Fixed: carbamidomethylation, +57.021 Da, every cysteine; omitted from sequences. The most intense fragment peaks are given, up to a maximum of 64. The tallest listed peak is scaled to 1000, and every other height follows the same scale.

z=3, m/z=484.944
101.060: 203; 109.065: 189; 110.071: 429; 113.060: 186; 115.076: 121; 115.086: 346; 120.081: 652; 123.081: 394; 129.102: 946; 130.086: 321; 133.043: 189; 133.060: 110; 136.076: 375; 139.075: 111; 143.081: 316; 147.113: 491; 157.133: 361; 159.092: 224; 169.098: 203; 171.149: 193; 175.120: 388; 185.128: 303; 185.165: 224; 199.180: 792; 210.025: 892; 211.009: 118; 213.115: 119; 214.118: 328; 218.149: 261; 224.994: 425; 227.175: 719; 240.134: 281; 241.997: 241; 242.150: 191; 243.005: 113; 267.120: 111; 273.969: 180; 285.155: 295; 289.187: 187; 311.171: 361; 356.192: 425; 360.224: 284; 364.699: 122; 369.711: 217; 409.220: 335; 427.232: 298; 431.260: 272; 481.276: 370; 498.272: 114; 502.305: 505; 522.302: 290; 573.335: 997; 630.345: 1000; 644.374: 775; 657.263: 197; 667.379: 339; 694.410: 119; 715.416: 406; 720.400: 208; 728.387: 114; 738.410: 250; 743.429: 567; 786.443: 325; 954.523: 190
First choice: IAGVGTPAAAAAAAAAAK
Confidence: 0.99
Mods: none | Intensity explained: 43% | Source protein: Elastin (ELN, P15502) | Protein positions: 295-312 | Species: Homo sapiens | Measured neutral mass: 1451.810 Da | Stretches of unproven order: I1-A2, V4-T6, P7-A8
Peak identities:
101.060: 203 = n/a; 109.065: 189 = n/a; 110.071: 429 = n/a; 113.060: 186 = n/a; 115.076: 121 = n/a; 115.086: 346 = n/a; 120.081: 652 = n/a; 123.081: 394 = n/a; 129.102: 946 = y1-H2O; 130.086: 321 = y1-NH3; 133.043: 189 = n/a; 133.060: 110 = n/a; 136.076: 375 = n/a; 139.075: 111 = n/a; 143.081: 316 = n/a; 147.113: 491 = y1; 157.133: 361 = a2; 159.092: 224 = n/a; 169.098: 203 = n/a; 171.149: 193 = n/a; 175.120: 388 = n/a; 185.128: 303 = b2; 185.165: 224 = n/a; 199.180: 792 = n/a; 210.025: 892 = n/a; 211.009: 118 = n/a; 213.115: 119 = n/a; 214.118: 328 = internal GVG; 218.149: 261 = y2; 224.994: 425 = n/a; 227.175: 719 = n/a; 240.134: 281 = internal PAA; 241.997: 241 = n/a; 242.150: 191 = b3; 243.005: 113 = n/a; 267.120: 111 = n/a; 273.969: 180 = n/a; 285.155: 295 = internal AGVG; 289.187: 187 = y3; 311.171: 361 = internal PAAA; 356.192: 425 = n/a; 360.224: 284 = y4; 364.699: 122 = n/a; 369.711: 217 = n/a; 409.220: 335 = n/a; 427.232: 298 = n/a; 431.260: 272 = y5; 481.276: 370 = b6-H2O; 498.272: 114 = n/a; 502.305: 505 = y6; 522.302: 290 = n/a; 573.335: 997 = y7; 630.345: 1000 = n/a; 644.374: 775 = y8; 657.263: 197 = n/a; 667.379: 339 = b8; 694.410: 119 = n/a; 715.416: 406 = y9; 720.400: 208 = b9-H2O; 728.387: 114 = n/a; 738.410: 250 = b9; 743.429: 567 = n/a; 786.443: 325 = y10; 954.523: 190 = y12

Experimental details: The sample comes from Homo sapiens. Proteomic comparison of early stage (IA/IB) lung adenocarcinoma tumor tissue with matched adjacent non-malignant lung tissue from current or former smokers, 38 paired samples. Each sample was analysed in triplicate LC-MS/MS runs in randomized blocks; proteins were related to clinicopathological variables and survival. Conditions of this sample: material: lung tissue; clinical group: adjacent non-malignant lung tissue; method: nanoLC-MS/MS, Q Exactive Plus, data-dependent, label-free. The fragments were produced by HCD.